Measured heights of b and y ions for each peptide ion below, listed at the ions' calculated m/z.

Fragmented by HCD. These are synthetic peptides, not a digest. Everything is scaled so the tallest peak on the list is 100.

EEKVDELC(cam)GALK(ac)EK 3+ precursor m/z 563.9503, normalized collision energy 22
pic 147.113 intensité 8 <y1>, pic 276.155 intensité 8 <y2>, pic 315.695 intensité 3 <y5++>, pic 344.205 intensité 11 <y6++>, pic 422.208 intensité 8 <b7++>, pic 424.221 intensité 66 <y7++>, pic 446.261 intensité 17 <y3>, pic 480.763 intensité 9 <y8++>, pic 502.224 intensité 13 <b8++>, pic 530.734 intensité 4 <b9++>,
pic 545.284 intensité 12 <y9++>, pic 559.345 intensité 34 <y4>, pic 566.253 intensité 8 <b10++>, pic 630.382 intensité 13 <y5>, pic 687.404 intensité 100 <y6>, pic 716.379 intensité 8 <y12++>, pic 730.325 intensité 13 <b6>, pic 772.369 intensité 3 <b13++>, pic 843.409 intensité 13 <b7>, pic 847.434 intensité 62 <y7>

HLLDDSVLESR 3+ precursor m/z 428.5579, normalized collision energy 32
pic 175.119 intensité 13 <y1>, pic 251.150 intensité 33 <b2>, pic 252.642 intensité 5 <y4++>, pic 262.151 intensité 55 <y2>, pic 364.234 intensité 7 <b3>, pic 391.194 intensité 51 <y3>, pic 479.261 intensité 12 <b4>, pic 504.278 intensité 100 <y4>, pic 594.288 intensité 18 <b5>, pic 603.346 intensité 9 <y5>,
pic 681.320 intensité 26 <b6>, pic 690.378 intensité 1 <y6>, pic 780.389 intensité 5 <b7>

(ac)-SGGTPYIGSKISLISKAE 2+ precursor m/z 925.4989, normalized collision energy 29
pic 187.071 intensité 3 <b2>, pic 219.098 intensité 4 <y2>, pic 244.093 intensité 41 <b3>, pic 345.140 intensité 56 <b4>, pic 347.193 intensité 24 <y3>, pic 434.225 intensité 46 <y4>, pic 442.193 intensité 8 <b5>, pic 547.309 intensité 14 <y5>, pic 566.832 intensité 2 <y11++>, pic 595.806 intensité 2 <b12++>,
pic 605.257 intensité 22 <b6>, pic 623.374 intensité 7 <y12++>, pic 660.393 intensité 5 <y6>, pic 704.906 intensité 2 <y13++>, pic 718.341 intensité 7 <b7>, pic 747.425 intensité 16 <y7>, pic 753.432 intensité 100 <y14++>, pic 775.362 intensité 3 <b8>, pic 803.956 intensité 8 <y15++>, pic 832.467 intensité 3 <y16++>,
pic 851.972 intensité 20 <b17++>, pic 860.509 intensité 8 <y8>, pic 860.978 intensité 11 <y17++>, pic 988.604 intensité 6 <y9>, pic 1075.636 intensité 7 <y10>, pic 1103.573 intensité 10 <b11>, pic 1132.657 intensité 52 <y11>, pic 1190.605 intensité 4 <b12>, pic 1245.741 intensité 14 <y12>, pic 1303.689 intensité 7 <b13>,
pic 1408.805 intensité 4 <y13>, pic 1416.773 intensité 6 <b14>, pic 1503.805 intensité 2 <b15>, pic 1505.857 intensité 33 <y14>

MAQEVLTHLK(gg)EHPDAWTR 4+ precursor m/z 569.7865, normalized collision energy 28
pic 175.119 intensité 4 <y1>, pic 203.085 intensité 25 <b2>, pic 331.143 intensité 6 <b3>, pic 373.185 intensité 24 <y6++>, pic 441.714 intensité 3 <y7++>, pic 460.186 intensité 3 <b4>, pic 462.246 intensité 3 <y3>, pic 501.920 intensité 6 <y11+++>, pic 533.283 intensité 10 <y4>, pic 535.602 intensité 13 <y12+++>,
pic 573.297 intensité 20 <y13+++>, pic 606.320 intensité 22 <y14+++>, pic 627.305 intensité 8 <y9++>, pic 648.310 intensité 3 <y5>, pic 649.334 intensité 43 <y15+++>, pic 683.847 intensité 12 <y10++>, pic 692.020 intensité 57 <y16+++>, pic 715.699 intensité 100 <y17+++>, pic 745.363 intensité 21 <y6>, pic 752.376 intensité 20 <y11++>,
pic 766.388 intensité 3 <b12++>, pic 802.900 intensité 22 <y12++>, pic 859.442 intensité 20 <y13++>, pic 908.976 intensité 10 <y14++>, pic 973.498 intensité 15 <y15++>, pic 1253.602 intensité 3 <y9>

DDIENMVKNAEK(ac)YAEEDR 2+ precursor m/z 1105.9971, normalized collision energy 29
pic 175.119 intensité 45 <y1>, pic 231.061 intensité 7 <b2>, pic 290.146 intensité 17 <y2>, pic 344.145 intensité 29 <b3>, pic 419.188 intensité 19 <y3>, pic 473.188 intensité 25 <b4>, pic 548.231 intensité 21 <y4>, pic 587.231 intensité 40 <b5>, pic 619.268 intensité 35 <y5>, pic 697.831 intensité 10 <y11++>,
pic 718.271 intensité 67 <b6>, pic 782.332 intensité 38 <y6>, pic 812.885 intensité 8 <y13++>, pic 817.340 intensité 10 <b7>, pic 869.907 intensité 24 <y14++>, pic 934.428 intensité 7 <y15++>, pic 952.437 intensité 40 <y7>, pic 990.970 intensité 48 <y16++>, pic 1048.484 intensité 7 <y17++>, pic 1081.480 intensité 27 <y8>,
pic 1130.515 intensité 8 <b10>, pic 1152.517 intensité 52 <y9>, pic 1266.560 intensité 100 <y10>, pic 1394.655 intensité 89 <y11>, pic 1493.723 intensité 39 <y12>

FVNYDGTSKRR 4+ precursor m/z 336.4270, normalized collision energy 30
pic 175.119 intensité 31 <y1>, pic 216.470 intensité 2 <y5+++>, pic 230.161 intensité 2 <y3++>, pic 247.144 intensité 24 <b2>, pic 273.677 intensité 12 <y4++>, pic 324.201 intensité 9 <y5++>, pic 352.712 intensité 100 <y6++>, pic 361.187 intensité 27 <b3>, pic 410.225 intensité 33 <y7++>, pic 491.757 intensité 7 <y8++>,
pic 524.250 intensité 2 <b4>, pic 548.778 intensité 6 <y9++>

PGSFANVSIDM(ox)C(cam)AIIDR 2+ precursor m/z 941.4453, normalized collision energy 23
pic 175.119 intensité 17 <y1>, pic 242.114 intensité 4 <b3>, pic 290.146 intensité 14 <y2>, pic 389.182 intensité 10 <b4>, pic 403.230 intensité 26 <y3>, pic 460.219 intensité 17 <b5>, pic 516.314 intensité 5 <y4>, pic 574.262 intensité 23 <b6>, pic 673.330 intensité 66 <b7>, pic 760.362 intensité 5 <b8>,
pic 873.446 intensité 14 <b9>, pic 894.417 intensité 23 <y7>, pic 988.473 intensité 27 <b10>, pic 1009.444 intensité 39 <y8>, pic 1122.528 intensité 14 <y9>, pic 1209.560 intensité 100 <y10>, pic 1308.629 intensité 17 <y11>, pic 1366.577 intensité 4 <b13>, pic 1422.672 intensité 20 <y12>, pic 1479.661 intensité 5 <b14>,
pic 1493.709 intensité 10 <y13>